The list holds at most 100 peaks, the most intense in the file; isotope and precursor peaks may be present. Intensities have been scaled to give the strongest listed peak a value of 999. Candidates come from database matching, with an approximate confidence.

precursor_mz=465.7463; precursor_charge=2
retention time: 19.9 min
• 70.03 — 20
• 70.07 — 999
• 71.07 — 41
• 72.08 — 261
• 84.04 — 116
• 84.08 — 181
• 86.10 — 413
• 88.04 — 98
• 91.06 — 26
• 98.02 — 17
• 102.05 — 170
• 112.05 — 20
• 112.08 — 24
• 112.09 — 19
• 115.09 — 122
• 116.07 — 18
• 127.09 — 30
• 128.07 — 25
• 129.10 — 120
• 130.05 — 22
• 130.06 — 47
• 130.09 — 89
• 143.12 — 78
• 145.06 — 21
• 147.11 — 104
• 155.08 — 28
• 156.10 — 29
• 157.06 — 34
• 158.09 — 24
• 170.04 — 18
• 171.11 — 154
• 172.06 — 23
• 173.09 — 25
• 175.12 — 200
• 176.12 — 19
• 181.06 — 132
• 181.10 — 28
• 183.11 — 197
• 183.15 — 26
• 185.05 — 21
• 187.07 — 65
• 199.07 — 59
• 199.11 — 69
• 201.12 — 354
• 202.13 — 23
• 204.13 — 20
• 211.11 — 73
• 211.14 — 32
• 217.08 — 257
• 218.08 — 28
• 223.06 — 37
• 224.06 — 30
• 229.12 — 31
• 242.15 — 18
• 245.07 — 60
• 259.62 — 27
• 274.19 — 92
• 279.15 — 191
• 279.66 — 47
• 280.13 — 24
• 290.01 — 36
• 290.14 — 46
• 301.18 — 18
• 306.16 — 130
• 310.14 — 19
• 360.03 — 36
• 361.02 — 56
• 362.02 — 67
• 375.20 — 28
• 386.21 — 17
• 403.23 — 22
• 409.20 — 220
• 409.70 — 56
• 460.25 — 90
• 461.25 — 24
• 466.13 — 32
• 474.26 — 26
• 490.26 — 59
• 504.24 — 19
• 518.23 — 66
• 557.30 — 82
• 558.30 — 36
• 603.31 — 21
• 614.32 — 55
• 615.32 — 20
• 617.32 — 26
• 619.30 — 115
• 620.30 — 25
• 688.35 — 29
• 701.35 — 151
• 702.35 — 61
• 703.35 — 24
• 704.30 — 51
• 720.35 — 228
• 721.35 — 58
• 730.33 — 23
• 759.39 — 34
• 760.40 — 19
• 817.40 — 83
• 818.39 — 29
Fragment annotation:
- 70.07: Imm-P
- 71.07: Imm-P isotope
- 72.08: Imm-V
- 84.04: Imm-E-H2O
- 86.10: Imm-L/I
- 102.05: Imm-E
- 112.09: Imm-R-NH3
- 158.09: y1-NH3
- 175.12: y1
- 176.12: y1 isotope
- 183.15: a2
- 211.14: b2
- 274.19: y2
- 403.23: y3
- 409.20: y7++
- 409.70: y7++ isotope
- 490.26: y4
- 619.30: y5
- 620.30: y5 isotope
- 720.35: y6
- 721.35: y6 isotope
- 817.40: y7
Putative IDs: {"IPTESEVR": "near certain"}
Elemental formula: C39H67N11O15; Calculated monoisotopic mass: 929.4818 Da; Precursor error: -4.0 ppm; Explained intensity: 42%; Bond coverage: 7 of 7; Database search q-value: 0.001; Protein match: KOW domain-containing protein (NITMOv2_3301, A0A0K2GFR2); Residues: 343-350; Measured neutral mass: 929.478 Da
Probable co-eluting peptide: EVSGPGLDR, charge 2, m/z 465.24; its peaks: b2 229.12, y2 290.14, y4 460.25, y5 557.30, y6 614.32, y7 701.35

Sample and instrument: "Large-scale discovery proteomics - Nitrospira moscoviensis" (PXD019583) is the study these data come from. Biological source: Nitrospira moscoviensis. Sample conditions: run type: fraction series; strain: M-1; genome: NZ_CP011801.1; material: cells; medium: NOB mineral salts medium with nitrite; setting: membrane bioreactor, steady state; extract: soluble protein fraction, high pH reversed-phase fractionated; fraction: high pH fraction 1. Digestion: trypsin. Measured on Q Exactive.